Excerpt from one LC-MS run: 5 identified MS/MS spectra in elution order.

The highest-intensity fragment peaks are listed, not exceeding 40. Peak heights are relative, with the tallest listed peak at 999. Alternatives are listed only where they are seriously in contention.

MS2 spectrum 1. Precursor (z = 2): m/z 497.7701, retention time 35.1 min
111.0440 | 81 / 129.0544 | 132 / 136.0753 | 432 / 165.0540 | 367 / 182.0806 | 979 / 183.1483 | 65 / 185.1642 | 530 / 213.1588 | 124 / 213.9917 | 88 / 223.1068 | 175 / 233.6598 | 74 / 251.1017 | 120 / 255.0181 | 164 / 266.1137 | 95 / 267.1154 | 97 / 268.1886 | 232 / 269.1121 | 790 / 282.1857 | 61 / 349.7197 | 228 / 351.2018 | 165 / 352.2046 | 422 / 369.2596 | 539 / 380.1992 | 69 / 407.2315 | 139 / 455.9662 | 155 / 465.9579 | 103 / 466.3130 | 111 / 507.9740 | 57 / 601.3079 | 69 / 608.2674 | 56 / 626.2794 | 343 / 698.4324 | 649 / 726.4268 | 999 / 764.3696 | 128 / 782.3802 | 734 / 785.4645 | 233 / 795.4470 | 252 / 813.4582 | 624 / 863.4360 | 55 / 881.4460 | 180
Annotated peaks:
136.0753	imm(Y)
182.0806	y1+
185.1642	a2+
213.1588	b2+
233.6598	b4++
251.1017	y2-H2O+
269.1121	y2+
282.1857	b5++
369.2596	b3+
407.2315	b7++
466.3130	b4+
608.2674	y5-H2O+
626.2794	y5+
698.4324	a6+
726.4268	b6+
764.3696	y6-H2O+
782.3802	y6+
785.4645	a7+
795.4470	b7-H2O+
813.4582	b7+
863.4360	y7-H2O+
881.4460	y7+
Best match: LVRPPYSY [99%]
Mods: none | Neutral mass: 993.526 Da

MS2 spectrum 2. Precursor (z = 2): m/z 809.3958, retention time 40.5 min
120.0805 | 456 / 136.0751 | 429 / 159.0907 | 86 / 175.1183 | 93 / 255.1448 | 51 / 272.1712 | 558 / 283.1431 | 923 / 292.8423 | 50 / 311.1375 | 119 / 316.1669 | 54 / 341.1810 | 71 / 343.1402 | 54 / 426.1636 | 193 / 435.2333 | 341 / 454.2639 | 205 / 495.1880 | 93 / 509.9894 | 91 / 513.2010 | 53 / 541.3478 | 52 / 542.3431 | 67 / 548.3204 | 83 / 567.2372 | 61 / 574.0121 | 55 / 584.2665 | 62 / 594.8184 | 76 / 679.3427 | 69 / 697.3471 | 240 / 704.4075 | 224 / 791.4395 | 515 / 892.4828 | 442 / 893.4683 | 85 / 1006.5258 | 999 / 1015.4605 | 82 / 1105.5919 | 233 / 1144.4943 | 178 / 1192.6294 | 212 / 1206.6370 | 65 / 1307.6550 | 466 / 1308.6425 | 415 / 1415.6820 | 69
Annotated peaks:
120.0805	imm(F)
136.0751	imm(Y)
175.1183	y1+
255.1448	y2-NH3+
272.1712	y2+
283.1431	a2+
311.1375	b2+
426.1636	b3+
435.2333	y3+
495.1880	b4-H2O+
513.2010	b4+
548.3204	y4+
704.4075	y6+
791.4395	y7+
892.4828	y8+
1006.5258	y9+
1105.5919	y10+
1192.6294	y11+
1307.6550	y12+
Best match: FYN[+0.9840]SVNTSGVLYPR [99%]
Mods: deamidation on N3 | Neutral mass: 1616.777 Da

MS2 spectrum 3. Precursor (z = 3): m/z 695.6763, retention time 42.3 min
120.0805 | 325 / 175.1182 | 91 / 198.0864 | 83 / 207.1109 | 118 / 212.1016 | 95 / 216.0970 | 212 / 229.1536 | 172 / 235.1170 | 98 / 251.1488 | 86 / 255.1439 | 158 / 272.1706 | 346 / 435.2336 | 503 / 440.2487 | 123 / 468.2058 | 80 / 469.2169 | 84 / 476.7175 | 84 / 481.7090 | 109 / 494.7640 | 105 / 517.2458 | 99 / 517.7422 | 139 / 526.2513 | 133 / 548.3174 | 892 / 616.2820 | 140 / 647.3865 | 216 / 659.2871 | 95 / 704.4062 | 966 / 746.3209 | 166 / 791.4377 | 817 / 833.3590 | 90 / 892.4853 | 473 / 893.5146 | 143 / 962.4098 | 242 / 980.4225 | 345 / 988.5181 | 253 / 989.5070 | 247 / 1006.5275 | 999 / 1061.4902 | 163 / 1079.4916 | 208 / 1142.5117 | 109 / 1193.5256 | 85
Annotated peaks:
120.0805	imm(F)
175.1182	y1+
198.0864	int. NT-H2O
207.1109	a2+
216.0970	int. NT
235.1170	int. PH
255.1439	y2-NH3+
272.1706	y2+
435.2336	y3+
469.2169	b4+
481.7090	b8-H2O++
494.7640	y9-H2O++
548.3174	y4+
616.2820	b5+
647.3865	y5+
659.2871	int. PHFYN
704.4062	y6+
746.3209	int. PHFYNS
791.4377	y7+
892.4853	y8+
962.4098	b8-H2O+
980.4225	b8+
988.5181	y9-H2O+
989.5070	y9-NH3+
1006.5275	y9+
1079.4916	b9+
1193.5256	b10+
Best match: FSPHFYNSVNTSGVLYPR [99%]
Mods: none | Neutral mass: 2084.007 Da

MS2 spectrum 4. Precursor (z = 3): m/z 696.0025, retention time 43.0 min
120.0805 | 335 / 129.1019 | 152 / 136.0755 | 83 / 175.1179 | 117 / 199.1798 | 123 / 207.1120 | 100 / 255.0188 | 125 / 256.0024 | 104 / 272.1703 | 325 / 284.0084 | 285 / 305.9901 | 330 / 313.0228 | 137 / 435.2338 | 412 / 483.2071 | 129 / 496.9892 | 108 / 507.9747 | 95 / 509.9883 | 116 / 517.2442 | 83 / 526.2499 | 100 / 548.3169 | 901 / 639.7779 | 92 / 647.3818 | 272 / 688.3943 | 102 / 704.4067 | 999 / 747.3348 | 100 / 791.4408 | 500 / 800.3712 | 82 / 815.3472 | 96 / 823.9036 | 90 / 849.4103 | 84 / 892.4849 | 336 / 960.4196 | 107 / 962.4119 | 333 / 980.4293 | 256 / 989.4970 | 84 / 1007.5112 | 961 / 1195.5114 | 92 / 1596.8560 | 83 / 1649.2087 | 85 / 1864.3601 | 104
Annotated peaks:
120.0805	imm(F)
136.0755	imm(Y)
175.1179	y1+
207.1120	a2+
272.1703	y2+
435.2338	y3+
548.3169	y4+
639.7779	b11-NH3++
647.3818	y5+
704.4067	y6+
791.4408	y7+
892.4849	y8+
962.4119	b8-H2O+
980.4293	b8+
989.4970	y9-H2O+
1007.5112	y9+
Best match: FSPHFYNSVN[+0.9840]TSGVLYPR [99%]
Mods: deamidation on N10 | Neutral mass: 2084.986 Da

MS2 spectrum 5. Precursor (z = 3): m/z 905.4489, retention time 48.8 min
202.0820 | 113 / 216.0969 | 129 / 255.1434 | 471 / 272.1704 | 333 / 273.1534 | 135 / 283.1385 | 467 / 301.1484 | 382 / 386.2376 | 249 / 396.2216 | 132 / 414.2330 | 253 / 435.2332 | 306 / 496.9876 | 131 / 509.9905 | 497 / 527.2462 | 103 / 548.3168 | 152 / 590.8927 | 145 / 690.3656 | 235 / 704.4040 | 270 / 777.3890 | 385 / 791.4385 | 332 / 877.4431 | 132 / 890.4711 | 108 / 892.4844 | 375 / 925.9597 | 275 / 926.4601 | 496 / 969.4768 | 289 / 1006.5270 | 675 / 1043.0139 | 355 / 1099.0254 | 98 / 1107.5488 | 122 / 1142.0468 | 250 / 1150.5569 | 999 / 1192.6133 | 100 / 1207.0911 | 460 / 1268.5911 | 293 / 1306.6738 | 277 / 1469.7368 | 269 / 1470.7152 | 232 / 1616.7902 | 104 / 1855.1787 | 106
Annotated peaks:
202.0820	b3+
216.0969	int. SQ
255.1434	y2-NH3+
272.1704	y2+
273.1534	a4+
283.1385	b4-H2O+
301.1484	b4+
386.2376	a5+
396.2216	y7++
414.2330	b5+
435.2332	y3+
548.3168	y4+
704.4040	y6+
791.4385	y7+
877.4431	y15++
892.4844	y8+
925.9597	y16++
926.4601	y16++ isotope
969.4768	y17++
1006.5270	y9+
1043.0139	y18++
1142.0468	y20-NH3++
1150.5569	y20++
1192.6133	y11+
1207.0911	y21++
1306.6738	y12+
1469.7368	y13+
1616.7902	y14+
Best match: GGSVLSQFSPHFYNSVNTSGVLYPR with an M+1 precursor [90%]
Mods: none | Neutral mass: 2713.325 Da (M+1 peak)

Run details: The material is from Homo sapiens. The experiment used HCD for fragmentation.